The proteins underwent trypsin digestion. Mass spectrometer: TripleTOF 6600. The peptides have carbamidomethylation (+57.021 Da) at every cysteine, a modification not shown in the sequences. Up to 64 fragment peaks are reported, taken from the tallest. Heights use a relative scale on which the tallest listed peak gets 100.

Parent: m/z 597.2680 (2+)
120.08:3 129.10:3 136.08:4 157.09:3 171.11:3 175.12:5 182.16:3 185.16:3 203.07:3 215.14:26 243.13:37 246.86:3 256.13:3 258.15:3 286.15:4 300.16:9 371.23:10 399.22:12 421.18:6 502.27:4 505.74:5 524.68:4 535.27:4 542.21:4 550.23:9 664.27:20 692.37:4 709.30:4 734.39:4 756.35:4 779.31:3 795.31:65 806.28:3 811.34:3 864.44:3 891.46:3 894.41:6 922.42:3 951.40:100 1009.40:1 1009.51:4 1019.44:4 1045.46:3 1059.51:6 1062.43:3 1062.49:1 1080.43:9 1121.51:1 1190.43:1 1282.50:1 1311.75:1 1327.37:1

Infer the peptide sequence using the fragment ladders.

From precursor m/z 597.2680 and charge 2+, the neutral mass comes to 1192.521 Da.

Series: y; read from: C-terminus; start: water plus a proton (19.018):
y1 175.12: +156.10 = R
y3 421.18: +246.06 = a gap (could be D + M, in either order)
y4 550.23: +129.05 = E
y5 664.27: +114.04 = N
y6 795.31: +131.04 = M
y ion 951.40: +156.09 = a gap (could be R, or G + V, in either order)
y ion 1080.43: +129.03 = E
How far from the last y ion to MH+? 113.10 = L/I

Beginning at a proton (1.007), read the b ions from the N-terminus:
b2 243.13: +242.12 = a gap (could be E + L/I, or K + N, in either order)
b3 300.16: +57.03 = G
b4 399.22: +99.06 = V

Combined: LEGVMNE(246.06 Da)R. These steps give only the mass of each gap. Read L as L or I.

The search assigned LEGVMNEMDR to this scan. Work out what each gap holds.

246.06 Da is MD, whose residues add up to 246.067.
The whole peptide comes to 1192.522 Da, against 1192.521 measured.

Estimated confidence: very high
Labelled peaks: [(175.12, "y(1)"), (421.18, "y(3)"), (550.23, "y(4)"), (664.27, "y(5)"), (795.31, "y(6)"), (951.40, "y(8)"), (1080.43, "y(9)"), (243.13, "b(2)"), (300.16, "b(3)"), (399.22, "b(4)"), (1062.43, "y(9)-H2O"), (215.14, "a(2)"), (371.23, "a(4)")]